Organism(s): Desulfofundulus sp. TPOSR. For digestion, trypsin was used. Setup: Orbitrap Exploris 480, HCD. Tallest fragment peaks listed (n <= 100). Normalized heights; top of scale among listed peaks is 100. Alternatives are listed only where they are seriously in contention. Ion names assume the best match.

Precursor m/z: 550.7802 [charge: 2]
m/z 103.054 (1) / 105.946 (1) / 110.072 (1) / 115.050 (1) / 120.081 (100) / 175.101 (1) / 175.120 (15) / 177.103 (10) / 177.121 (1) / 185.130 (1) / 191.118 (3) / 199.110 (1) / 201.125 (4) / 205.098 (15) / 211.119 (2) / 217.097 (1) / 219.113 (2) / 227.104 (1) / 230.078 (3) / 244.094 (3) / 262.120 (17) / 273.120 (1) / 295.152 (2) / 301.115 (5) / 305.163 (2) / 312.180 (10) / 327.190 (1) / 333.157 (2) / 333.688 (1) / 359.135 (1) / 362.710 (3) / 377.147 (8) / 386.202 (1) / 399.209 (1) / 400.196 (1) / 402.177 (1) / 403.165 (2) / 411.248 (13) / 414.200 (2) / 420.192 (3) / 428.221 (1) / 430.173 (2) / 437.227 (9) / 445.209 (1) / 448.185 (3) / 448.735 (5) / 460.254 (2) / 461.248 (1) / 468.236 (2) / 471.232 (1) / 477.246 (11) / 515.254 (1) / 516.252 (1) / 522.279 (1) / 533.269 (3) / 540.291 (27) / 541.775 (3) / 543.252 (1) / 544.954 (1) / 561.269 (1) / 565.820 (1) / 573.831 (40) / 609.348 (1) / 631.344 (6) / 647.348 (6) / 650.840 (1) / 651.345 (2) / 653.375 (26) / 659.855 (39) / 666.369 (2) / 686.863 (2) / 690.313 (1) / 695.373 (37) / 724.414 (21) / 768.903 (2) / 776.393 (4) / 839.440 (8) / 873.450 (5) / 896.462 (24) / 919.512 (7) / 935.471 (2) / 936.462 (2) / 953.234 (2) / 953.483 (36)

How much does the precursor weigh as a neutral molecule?
Computed: 1099.546 Da. Method: (m/z − 1.00728) × 2.

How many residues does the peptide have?
Its length is 10 residues.

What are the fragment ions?
175.120 is y1 +R, 312.180 is y2 +H, 411.248 is y3 +V, 540.291 is y4 +E, 653.375 is y5 +L, 327.190 is y5²⁺, 724.414 is y6 +A, 362.710 is y6²⁺, 839.440 is y7 +D, 896.462 is y8 +G, 448.735 is y8²⁺, 953.483 is y9 +G, 477.246 is y9²⁺, 205.098 is b2 +FG, 262.120 is b3 +G, 377.147 is b4 +D, 448.185 is b5 +A, 561.269 is b6 +L, 690.313 is b7 +E, 295.152 is y2-NH3, 522.279 is y4-H2O, 935.471 is y9-H2O, 936.462 is y9-NH3, 468.236 is y9-H2O²⁺, 359.135 is b4-H2O, 430.173 is b5-H2O, 177.103 is a2, 420.192 is a5, 541.775 is precursor-H2O²⁺, 115.050 is int(GG), 185.130 is int(AL), 230.078 is int(GGD), 244.094 is int(GDA), 301.115 is int(GGDA), 110.072 is imm. H, 120.081 is imm. F

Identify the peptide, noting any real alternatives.
FGGDALEVHR
Confidence in the match: almost certain